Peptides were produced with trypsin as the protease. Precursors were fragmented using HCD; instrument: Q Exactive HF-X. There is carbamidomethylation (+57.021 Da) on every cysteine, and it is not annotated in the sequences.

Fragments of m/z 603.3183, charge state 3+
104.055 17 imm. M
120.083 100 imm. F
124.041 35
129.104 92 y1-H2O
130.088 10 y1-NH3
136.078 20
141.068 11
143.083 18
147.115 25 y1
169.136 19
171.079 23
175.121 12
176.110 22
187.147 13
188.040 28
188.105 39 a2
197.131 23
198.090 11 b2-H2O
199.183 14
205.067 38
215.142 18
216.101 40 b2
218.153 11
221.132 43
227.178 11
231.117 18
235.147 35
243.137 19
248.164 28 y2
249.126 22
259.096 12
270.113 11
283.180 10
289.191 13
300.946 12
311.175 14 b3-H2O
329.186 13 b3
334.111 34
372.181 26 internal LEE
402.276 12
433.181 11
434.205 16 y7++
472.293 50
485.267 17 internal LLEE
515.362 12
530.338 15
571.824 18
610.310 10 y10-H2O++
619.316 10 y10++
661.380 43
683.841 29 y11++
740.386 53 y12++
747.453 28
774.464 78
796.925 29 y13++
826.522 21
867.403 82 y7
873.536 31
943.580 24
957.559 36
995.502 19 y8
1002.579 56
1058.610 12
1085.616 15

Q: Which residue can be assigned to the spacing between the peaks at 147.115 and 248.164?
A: That is a gap of 101.049, so it matches threonine (T) (residue mass 101.048).

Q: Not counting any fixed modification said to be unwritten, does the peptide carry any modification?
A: None to report.

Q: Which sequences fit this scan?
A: NTLLEEIKPMFDETK
Assignment confidence: 99%
Likely also present: GM[Oxidation]EVLMELIR, charge 2, m/z 603.82; its peaks: 175.121 (y1) | 205.067 (b2) | 334.111 (b3) | 433.181 (b4) | 530.338 (y4) | 661.380 (y5) | 774.464 (y6) | 873.536 (y7) | 1002.579 (y8)